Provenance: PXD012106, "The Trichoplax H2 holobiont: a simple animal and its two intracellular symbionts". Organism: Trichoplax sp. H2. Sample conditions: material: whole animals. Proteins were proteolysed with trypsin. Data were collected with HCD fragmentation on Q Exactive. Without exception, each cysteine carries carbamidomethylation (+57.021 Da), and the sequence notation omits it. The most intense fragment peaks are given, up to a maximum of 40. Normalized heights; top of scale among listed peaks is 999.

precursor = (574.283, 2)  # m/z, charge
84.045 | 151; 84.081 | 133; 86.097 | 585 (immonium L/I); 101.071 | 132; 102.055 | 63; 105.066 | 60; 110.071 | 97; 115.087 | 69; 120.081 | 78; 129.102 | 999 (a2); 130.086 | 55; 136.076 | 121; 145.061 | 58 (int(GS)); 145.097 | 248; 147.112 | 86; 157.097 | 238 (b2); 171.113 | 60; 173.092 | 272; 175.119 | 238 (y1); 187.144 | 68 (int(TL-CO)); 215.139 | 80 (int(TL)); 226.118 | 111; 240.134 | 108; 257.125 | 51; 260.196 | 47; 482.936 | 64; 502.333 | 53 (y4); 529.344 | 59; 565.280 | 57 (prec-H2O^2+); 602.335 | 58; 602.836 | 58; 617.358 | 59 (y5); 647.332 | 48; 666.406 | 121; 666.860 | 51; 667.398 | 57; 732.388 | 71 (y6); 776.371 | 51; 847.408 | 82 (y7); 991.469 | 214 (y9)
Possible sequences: {"GVGSDDDTLIR": "99%"}
Modified residues: none | Molecular formula: C46H78N14O20 | Source protein: Annexin (TRIADDRAFT_57118, B3S0N9) | Residues: 265-275 | Measured neutral mass: 1146.551 Da | Stretches of unproven order: G1-V2, G3-S4, T8-I10